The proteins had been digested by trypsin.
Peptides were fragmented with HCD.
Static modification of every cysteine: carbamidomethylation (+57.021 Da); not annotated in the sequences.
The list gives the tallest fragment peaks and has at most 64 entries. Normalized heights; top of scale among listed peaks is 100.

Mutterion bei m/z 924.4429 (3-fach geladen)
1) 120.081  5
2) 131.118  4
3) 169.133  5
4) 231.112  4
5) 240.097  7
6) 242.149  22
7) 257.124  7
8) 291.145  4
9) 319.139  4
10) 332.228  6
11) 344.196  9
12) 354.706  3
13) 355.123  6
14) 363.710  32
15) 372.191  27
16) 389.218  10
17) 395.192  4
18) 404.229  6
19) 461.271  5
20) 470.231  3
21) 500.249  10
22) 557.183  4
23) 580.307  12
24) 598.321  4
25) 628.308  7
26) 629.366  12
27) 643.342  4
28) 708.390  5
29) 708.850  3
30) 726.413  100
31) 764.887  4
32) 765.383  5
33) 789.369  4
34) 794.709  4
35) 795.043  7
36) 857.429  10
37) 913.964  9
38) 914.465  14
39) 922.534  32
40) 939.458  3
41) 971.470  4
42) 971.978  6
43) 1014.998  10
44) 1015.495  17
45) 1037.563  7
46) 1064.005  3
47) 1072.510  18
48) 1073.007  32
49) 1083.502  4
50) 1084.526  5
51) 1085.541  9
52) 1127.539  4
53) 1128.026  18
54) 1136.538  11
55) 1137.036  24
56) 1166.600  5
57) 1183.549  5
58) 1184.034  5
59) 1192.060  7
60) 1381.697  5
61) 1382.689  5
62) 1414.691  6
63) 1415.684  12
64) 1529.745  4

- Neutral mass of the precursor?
  A neutral mass of 2770.307 Da follows from (m/z − 1.00728) × 3.

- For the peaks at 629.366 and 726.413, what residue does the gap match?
  With a residue mass of 97.053, proline (P) matches the gap of 97.047.

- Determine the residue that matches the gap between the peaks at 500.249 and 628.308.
  Taking the difference yields 128.059, in agreement with glutamine (Q), residue mass 128.059.

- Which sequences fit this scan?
  [Gln->pyro-Glu]-QFLQQDSDLGQFSQEDPVPPAEGKK [99%]

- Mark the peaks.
  726.413 is y7 | 363.710 is y7++ | 922.534 is y9 | 1073.007 is y20++ M+1 | 372.191 is b3 | 1137.036 is y21++ M+1 | 242.149 is int LQ | 1072.510 is y20++ | 1128.026 is y21-NH3++ | 1015.495 is y19++ M+1 | 914.465 is y17++ M+1 | 580.307 is int PPAEGK | 629.366 is y6 | 1136.538 is y21++ | 389.218 is int FLQ | 1014.998 is y19++ | 857.429 is y16++ | 500.249 is b4 | 344.196 is a3 | 913.964 is y17++ | 257.124 is int QQ | 628.308 is b5 | 1037.563 is y10 | 1192.060 is y22-NH3++ | 971.978 is y18++ M+1 | 332.228 is y3 | 1382.689 is y13 M+1 | 1166.600 is y11 | 461.271 is y4 | 765.383 is y14++ M+1 | 120.081 is imm. F | 1381.697 is y13 | 764.887 is y14++ | 395.192 is int PPAE | 231.112 is a2 | 971.470 is y18++ | 1127.539 is y21-H2O++ | 354.706 is y7-H2O++ | 1064.005 is y20-NH3++

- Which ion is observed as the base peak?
  The ion at m/z 726.413 is y7, corresponding to the last 7 residues (PPAEGKK), charge 1+.

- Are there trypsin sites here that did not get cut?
  Missed sites: 1, after K24.

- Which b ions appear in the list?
  b3, b4 and b5.

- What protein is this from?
  Protein TESPA1 (TESPA1, A2RU30), residues 328 to 352.